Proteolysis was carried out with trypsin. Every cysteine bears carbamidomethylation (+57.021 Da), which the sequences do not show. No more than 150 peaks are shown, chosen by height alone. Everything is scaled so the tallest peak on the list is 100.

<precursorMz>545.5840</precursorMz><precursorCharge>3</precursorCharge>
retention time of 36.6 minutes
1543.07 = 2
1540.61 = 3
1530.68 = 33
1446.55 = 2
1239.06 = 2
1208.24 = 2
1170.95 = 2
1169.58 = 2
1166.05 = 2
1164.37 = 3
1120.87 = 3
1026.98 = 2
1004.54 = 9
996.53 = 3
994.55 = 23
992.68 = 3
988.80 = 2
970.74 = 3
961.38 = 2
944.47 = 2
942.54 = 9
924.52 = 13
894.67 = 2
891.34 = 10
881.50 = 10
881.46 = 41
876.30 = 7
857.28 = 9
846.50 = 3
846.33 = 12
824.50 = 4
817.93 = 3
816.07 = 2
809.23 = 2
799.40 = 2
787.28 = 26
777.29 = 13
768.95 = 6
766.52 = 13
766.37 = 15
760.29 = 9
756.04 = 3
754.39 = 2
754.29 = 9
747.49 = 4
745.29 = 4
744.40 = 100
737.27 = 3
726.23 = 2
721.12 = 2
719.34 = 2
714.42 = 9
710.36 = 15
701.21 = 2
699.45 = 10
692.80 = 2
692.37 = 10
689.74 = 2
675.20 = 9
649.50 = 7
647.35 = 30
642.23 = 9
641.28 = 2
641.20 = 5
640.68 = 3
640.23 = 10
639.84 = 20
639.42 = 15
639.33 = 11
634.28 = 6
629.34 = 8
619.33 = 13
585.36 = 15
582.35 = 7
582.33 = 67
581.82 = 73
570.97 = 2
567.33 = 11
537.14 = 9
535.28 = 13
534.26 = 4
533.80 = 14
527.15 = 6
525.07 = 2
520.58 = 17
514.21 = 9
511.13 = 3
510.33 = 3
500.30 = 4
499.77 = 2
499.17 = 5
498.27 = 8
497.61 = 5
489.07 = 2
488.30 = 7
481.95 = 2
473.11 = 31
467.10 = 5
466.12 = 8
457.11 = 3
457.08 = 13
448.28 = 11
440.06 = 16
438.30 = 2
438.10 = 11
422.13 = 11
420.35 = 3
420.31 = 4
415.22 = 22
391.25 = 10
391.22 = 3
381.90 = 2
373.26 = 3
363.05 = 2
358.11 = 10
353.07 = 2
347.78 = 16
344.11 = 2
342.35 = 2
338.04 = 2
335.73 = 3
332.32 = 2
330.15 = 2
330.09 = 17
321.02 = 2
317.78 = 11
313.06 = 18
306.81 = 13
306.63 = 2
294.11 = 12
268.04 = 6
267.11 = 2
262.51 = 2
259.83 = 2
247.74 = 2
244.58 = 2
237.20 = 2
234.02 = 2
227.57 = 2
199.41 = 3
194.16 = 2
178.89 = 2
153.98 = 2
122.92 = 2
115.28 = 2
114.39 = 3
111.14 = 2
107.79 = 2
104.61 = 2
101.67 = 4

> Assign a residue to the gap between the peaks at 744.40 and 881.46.
The spacing comes out at 137.06. That corresponds to histidine (H), residue mass 137.06.

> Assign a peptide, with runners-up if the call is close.
1. NY(ph)DPALHPFEVPR [very high]

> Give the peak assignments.
330.09 [a(2)] | 473.11 [b(3)] | 527.15 [Y(ph)DPA internal] | 581.82 [y(10)^2] | 582.33 [y(10)^2 iso1] | 629.34 [y(5)-18] | 639.33 [y(11)^2] | 641.20 [b(5)] | 647.35 [y(5)] | 737.27 [b(6)-17] | 744.40 [y(6)] | 754.29 [b(6)] | 881.46 [y(7)] | 891.34 [b(7)] | 994.55 [y(8)]

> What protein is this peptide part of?
DDB1- and CUL4-associated factor 13 (DCAF13, Q9NV06), residues 27 to 39.

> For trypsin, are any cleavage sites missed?
Missed cleavages: none.